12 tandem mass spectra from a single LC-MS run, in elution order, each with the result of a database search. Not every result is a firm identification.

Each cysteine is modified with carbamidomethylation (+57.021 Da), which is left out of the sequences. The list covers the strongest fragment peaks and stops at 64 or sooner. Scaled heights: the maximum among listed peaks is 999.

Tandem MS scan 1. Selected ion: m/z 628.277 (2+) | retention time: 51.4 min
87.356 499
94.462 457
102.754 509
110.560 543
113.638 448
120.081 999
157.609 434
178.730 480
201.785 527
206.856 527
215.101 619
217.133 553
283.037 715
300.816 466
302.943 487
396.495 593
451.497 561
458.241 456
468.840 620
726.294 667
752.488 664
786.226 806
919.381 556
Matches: {"DVAPFSEDTM[+15.9949]K": 0.60}
Annotation: 120.081 = imm F, 215.101 = b2, 726.294 = y6

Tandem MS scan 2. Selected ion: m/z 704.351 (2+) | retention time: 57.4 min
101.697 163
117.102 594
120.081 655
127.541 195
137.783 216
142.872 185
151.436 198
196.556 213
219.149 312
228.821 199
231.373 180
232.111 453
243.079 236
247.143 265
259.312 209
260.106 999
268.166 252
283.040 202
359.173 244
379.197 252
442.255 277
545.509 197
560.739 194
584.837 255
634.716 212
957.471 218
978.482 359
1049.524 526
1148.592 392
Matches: {"VCVATVENGVMTK": 0.90}
Mods: only the fixed ones
Intensity explained: 36%
Annotation: 232.111 = a2, 260.106 = b2, 359.173 = b3, 379.197 = y3, 978.482 = y9, 1049.524 = y10, 1148.592 = y11

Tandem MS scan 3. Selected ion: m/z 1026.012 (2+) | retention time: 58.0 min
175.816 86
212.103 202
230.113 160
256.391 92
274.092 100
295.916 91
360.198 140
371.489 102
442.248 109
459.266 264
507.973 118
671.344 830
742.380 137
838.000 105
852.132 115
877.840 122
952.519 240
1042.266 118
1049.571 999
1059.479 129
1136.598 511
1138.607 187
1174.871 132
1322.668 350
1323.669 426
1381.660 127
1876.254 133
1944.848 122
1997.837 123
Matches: {"GTAVSANQGESPPLAPDVANR": 0.90}
Mods: none
Intensity explained: 67%
Annotation: 212.103 = b3-H2O, 230.113 = b3, 360.198 = y3, 459.266 = y4, 671.344 = y6, 742.380 = y7, 952.519 = y9, 1049.571 = y10, 1136.598 = y11, 1322.668 = y13, 1323.669 = y13 M+1

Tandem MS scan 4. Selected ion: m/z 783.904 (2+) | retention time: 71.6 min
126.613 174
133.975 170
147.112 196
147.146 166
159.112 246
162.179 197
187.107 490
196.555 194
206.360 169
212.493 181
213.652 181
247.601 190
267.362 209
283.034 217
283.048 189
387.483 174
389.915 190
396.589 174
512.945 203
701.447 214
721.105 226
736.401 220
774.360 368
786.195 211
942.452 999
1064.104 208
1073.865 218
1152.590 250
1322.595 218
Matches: {"SVIDPIPAPEGDAASK": 0.90}
Mods: none
Intensity explained: 36%
Annotation: 147.112 = y1, 159.112 = a2, 187.107 = b2, 774.360 = y8, 942.452 = y10, 1152.590 = y12

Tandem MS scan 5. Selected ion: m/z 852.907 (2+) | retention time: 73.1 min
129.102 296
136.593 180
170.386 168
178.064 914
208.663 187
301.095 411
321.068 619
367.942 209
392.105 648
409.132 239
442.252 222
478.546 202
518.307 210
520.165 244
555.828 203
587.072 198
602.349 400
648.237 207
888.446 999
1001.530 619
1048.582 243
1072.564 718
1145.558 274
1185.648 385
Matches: {"CCAQLALGNDNEVLK": 0.99}
Mods: only the fixed ones
Intensity explained: 55%
Annotation: 129.102 = y1-H2O, 321.068 = b2, 392.105 = b3, 520.165 = b4, 602.349 = y5, 888.446 = y8, 1001.530 = y9, 1072.564 = y10, 1185.648 = y11

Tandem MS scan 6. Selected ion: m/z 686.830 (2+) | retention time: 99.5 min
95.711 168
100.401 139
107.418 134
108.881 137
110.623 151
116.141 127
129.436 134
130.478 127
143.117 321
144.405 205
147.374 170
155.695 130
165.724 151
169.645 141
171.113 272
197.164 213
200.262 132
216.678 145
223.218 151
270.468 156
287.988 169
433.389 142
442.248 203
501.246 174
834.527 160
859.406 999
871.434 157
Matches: {"GLEDVPNFYYR": 0.90}
Mods: none
Intensity explained: 33%
Annotation: 143.117 = a2, 171.113 = b2, 501.246 = y3, 859.406 = y6

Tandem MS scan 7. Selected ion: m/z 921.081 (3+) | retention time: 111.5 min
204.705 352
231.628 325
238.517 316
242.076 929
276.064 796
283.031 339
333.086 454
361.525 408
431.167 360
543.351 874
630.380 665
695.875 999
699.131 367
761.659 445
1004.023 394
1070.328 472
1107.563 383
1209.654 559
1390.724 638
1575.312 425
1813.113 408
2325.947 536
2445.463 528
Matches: {"DCGFDCWETSIGGPGVQQHSPLSVK": 0.90}
Mods: only the fixed ones
Intensity explained: 44%
Annotation: 276.064 = b2, 333.086 = b3, 543.351 = y5, 630.380 = y6, 695.875 = y14^2, 1004.023 = y19^2, 1070.328 = b8, 1390.724 = y14

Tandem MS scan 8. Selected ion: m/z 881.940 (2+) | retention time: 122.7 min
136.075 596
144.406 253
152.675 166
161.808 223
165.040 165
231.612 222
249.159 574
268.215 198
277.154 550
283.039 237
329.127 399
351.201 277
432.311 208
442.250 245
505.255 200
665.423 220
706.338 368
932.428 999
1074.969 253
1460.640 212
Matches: {"YILPACIPEPDFAEK": 0.60}
Annotation: 136.075 = imm Y, 249.159 = a2, 277.154 = b2, 329.127 = int(PAC), 706.338 = y6, 932.428 = y8

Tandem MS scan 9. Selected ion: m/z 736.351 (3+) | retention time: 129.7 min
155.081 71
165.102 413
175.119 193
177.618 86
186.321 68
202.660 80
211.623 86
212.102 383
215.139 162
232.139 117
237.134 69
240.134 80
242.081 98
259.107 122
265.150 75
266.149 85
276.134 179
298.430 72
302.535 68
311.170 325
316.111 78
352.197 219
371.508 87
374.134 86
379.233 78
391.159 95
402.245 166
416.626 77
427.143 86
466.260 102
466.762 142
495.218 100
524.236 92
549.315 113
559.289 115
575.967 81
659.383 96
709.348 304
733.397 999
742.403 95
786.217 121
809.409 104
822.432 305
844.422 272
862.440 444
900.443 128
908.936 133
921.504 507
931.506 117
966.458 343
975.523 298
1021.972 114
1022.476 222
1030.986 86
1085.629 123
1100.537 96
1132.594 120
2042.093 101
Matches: {"FQDEAEQLEADLLEMNRR": 0.90}
Mods: none
Intensity explained: 23%
Annotation: 175.119 = y1, 259.107 = b2-NH3, 276.134 = b2, 316.111 = int(DEA), 374.134 = b3-NH3, 391.159 = b3, 466.260 = y7^2, 559.289 = y9^2, 844.422 = y14^2, 908.936 = y15^2, 931.506 = y7, 966.458 = y16^2, 1021.972 = y17-NH3^2, 1022.476 = y17-NH3^2 M+1, 1100.537 = y9-NH3
Likely interfering peptide: TLHVEEIVPNVIEPSFGIGR/3 at m/z 736.07, with 215.139 = b2, 232.139 = y2, 352.197 = b3, 402.245 = y4, 549.315 = y5, 709.348 = b6, 733.397 = y7, 822.432 = b7, 862.440 = y8, 921.504 = b8, 975.523 = y9, 1132.594 = b10

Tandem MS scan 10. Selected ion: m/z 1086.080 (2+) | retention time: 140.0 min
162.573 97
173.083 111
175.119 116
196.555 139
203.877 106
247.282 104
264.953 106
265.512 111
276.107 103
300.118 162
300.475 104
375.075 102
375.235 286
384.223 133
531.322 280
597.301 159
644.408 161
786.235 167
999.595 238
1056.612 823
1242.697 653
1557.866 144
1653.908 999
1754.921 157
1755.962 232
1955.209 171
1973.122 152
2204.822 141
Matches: {"ESTVTPSNLWGGQGLLGVSIR": 0.90}
Mods: none
Intensity explained: 59%
Annotation: 175.119 = y1, 300.118 = b3-H2O, 375.235 = y3, 531.322 = y5, 644.408 = y6, 999.595 = y10, 1056.612 = y11, 1242.697 = y12, 1653.908 = y16

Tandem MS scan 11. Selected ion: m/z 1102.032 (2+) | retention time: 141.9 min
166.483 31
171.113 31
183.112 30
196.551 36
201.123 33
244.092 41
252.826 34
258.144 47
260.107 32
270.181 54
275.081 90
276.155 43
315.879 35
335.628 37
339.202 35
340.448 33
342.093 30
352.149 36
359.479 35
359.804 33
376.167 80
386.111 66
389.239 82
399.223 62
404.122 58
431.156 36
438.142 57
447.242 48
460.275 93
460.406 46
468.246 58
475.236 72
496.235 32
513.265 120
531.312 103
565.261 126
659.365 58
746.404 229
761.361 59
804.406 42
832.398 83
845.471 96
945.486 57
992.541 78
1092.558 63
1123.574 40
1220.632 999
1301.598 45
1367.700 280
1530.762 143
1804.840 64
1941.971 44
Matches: {"LGVENCYFPMFVSQAALEK": 0.99}
Mods: only the fixed ones
Intensity explained: 73%
Annotation: 171.113 = b2, 244.092 = int(EN), 258.144 = y2-H2O, 270.181 = b3, 275.081 = int(NC), 276.155 = y2, 376.167 = int(FPM), 386.111 = int(ENC-H2O), 389.239 = y3, 399.223 = b4, 404.122 = int(ENC), 438.142 = int(NCY), 460.275 = y4, 475.236 = int(PMFV), 496.235 = b5-NH3, 513.265 = b5, 531.312 = y5, 659.365 = y6, 746.404 = y7, 845.471 = y8, 992.541 = y9, 1123.574 = y10, 1220.632 = y11, 1367.700 = y12, 1530.762 = y13, 1804.840 = y15

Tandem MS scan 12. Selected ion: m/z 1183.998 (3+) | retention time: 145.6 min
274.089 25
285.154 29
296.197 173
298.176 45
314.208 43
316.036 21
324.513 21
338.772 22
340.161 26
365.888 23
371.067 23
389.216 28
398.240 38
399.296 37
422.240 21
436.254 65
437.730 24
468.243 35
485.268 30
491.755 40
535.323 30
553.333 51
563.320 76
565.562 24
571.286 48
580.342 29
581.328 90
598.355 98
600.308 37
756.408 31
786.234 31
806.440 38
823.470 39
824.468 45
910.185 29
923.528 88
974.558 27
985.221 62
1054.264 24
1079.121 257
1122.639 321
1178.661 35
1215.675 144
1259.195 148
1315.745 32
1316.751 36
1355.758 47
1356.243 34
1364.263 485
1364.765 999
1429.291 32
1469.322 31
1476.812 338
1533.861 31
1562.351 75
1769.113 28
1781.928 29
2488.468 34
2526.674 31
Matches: {"VTLLGNPQPLSWSPLTPSAGLIVLLPERPSSPGR": 0.90}
Mods: none
Intensity explained: 79%
Annotation: 285.154 = int(LGN), 296.197 = b3-H2O, 298.176 = int(PLS), 314.208 = b3, 340.161 = int(NPQ), 398.240 = int(LLGN), 436.254 = int(PQPL), 491.755 = y9^2, 571.286 = int(PLSWS), 580.342 = b6-H2O, 581.328 = b6-NH3, 598.355 = b6, 600.308 = y6, 756.408 = y7, 806.440 = b8-NH3, 823.470 = b8, 923.528 = y18^2, 1079.121 = y21^2, 1122.639 = y22^2, 1215.675 = y23^2, 1259.195 = y24^2, 1315.745 = y25^2, 1355.758 = y26-NH3^2, 1364.263 = y26^2, 1364.765 = y26^2 M+1, 1476.812 = y28^2, 1562.351 = y30^2

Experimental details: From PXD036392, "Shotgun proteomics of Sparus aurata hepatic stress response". Organism of origin: Sparus aurata. Conditions of this sample: material: liver; trial: net handling; time: 45 days. The enzyme used for digestion was trypsin. Data were collected on Q Exactive.